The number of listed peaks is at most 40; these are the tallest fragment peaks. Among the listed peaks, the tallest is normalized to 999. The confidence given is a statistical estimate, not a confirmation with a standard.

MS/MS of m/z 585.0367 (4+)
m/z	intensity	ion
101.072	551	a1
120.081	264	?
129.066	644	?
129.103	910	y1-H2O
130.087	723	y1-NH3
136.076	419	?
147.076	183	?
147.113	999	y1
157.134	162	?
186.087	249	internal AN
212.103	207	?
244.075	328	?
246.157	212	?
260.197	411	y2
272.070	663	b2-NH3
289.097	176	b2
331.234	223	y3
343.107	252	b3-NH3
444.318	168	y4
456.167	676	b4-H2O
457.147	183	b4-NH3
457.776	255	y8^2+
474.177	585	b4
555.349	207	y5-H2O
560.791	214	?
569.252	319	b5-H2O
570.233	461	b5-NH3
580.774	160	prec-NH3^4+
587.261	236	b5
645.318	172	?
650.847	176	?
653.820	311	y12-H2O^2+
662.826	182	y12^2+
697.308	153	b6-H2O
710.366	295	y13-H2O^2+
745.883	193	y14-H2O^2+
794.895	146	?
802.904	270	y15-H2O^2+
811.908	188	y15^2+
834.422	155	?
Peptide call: QC[Carbamidomethyl]ANLQNAIADAEQRGELALK and an aluminium ion in place of three protons (+23.958 Da), position not fixed by the fragments
Conf.: 90%
Protein's organism: Homo sapiens

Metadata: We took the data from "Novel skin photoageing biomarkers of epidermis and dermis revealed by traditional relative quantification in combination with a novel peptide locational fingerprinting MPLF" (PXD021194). Sample organism: Homo sapiens. Experimental condition: material: skin epidermis. Proteolysis: trypsin. Data were collected with HCD fragmentation on Q Exactive.